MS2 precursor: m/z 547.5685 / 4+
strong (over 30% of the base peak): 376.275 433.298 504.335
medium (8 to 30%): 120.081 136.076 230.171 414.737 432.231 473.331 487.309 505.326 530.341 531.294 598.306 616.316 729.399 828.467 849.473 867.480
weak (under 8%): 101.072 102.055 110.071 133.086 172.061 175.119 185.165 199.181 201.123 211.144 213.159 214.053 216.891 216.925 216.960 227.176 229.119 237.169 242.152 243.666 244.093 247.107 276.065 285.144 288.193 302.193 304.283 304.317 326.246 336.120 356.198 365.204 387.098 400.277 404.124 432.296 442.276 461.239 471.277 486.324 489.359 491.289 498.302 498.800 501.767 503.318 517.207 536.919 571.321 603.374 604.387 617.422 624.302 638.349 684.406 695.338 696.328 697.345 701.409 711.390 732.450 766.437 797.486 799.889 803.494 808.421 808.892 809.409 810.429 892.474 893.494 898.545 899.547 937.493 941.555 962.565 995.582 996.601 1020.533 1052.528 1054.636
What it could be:
1. [TMT6plex]-SDPSIVLLLQC[Carbamidomethyl]DIQK[TMT6plex], 99%
Modifications: a TMT 6/10/11-plex tag on the N-terminus, carbamidomethylation on C11 and a TMT 6/10/11-plex tag on K15
Elemental formula: C91[13C]8H169N21[15N]2O29S
Bond coverage: 12 of 14
Source protein: Visinin-like protein 1 (Vsnl1, P62762)
Protein positions: 177-191
Taxon: Rattus norvegicus
Observed mass: 2186.245 Da
Order not fixed by the main ion series: S1-D2, P3-S4
Fragment assignments: 376.275 y1 +K[TMT6plex] | 504.335 y2 +Q | 617.422 y3 +I | 732.450 y4 +D | 892.474 y5 +C[Carbamidomethyl] | 1020.533 y6 +Q | 432.231 b2 +[TMT6plex]-SD | 616.316 b4 +PS | 729.399 b5 +I | 828.467 b6 +V | 941.555 b7 +L | 1054.636 b8 +L | 486.324 y2-H2O | 487.309 y2-NH3 | 501.767 y6-H2O++ | 598.306 b4-H2O | 711.390 b5-H2O | 701.409 a5 | 326.246 int(IVL) | 404.124 int(QC[Carbamidomethyl]D) | 517.207 int(LQC[Carbamidomethyl]D) | 101.072 immonium Q | 230.171 whole tag

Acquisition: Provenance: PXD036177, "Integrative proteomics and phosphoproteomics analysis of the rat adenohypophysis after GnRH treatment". Origin (species): Rattus norvegicus. The sample: material: adenohypophysis; multiplexed conditions: negative control and GnRH (gonadorelin) treated. The enzyme used for digestion was trypsin. The measurements used Q Exactive HF as the mass spectrometer and HCD for fragmentation.